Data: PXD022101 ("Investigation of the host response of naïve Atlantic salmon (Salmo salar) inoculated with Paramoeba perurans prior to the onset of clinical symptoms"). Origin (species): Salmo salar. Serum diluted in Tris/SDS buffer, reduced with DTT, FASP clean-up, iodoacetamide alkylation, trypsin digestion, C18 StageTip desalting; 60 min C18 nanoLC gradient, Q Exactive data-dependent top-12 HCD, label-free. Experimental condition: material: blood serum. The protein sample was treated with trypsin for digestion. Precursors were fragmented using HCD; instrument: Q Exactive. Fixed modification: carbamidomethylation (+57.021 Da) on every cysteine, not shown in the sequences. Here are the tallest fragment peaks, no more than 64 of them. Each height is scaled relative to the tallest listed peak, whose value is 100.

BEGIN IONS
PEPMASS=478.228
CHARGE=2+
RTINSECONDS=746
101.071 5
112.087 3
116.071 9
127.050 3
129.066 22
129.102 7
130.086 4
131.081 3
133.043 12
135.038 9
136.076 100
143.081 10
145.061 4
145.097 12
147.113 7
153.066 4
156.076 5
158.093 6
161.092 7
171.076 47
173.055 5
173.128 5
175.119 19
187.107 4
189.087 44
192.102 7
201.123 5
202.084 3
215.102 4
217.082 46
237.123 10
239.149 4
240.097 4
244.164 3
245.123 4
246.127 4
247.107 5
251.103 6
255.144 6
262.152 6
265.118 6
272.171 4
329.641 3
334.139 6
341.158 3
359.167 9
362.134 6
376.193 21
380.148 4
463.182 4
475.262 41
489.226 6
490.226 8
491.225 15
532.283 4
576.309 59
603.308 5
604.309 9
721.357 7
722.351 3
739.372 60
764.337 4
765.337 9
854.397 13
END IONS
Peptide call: TDYTVNSR (high, 99%)
Modifications: none
Intensity explained: 63%
Bond coverage: 7 of 7
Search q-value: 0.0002
Measured neutral mass: 954.441 Da
Order not shown by the fragments: none
Peak labels:
mz,ion
112.09,Imm-R-NH3
136.08,Imm-Y
158.09,y1-NH3
173.13,int(TV-CO)
175.12,y1
189.09,a2
201.12,int(TV)
202.08,int(NS)
217.08,b2
237.12,int(YT-CO)
245.12,y2-NH3
247.11,int(YT-H2O)
262.15,y2
265.12,int(YT)
359.17,y3-NH3
362.13,b3-H2O
376.19,y3
380.15,b3
463.18,b4-H2O
475.26,y4
576.31,y5
721.36,y6-H2O
722.35,y6-NH3
739.37,y6
854.40,y7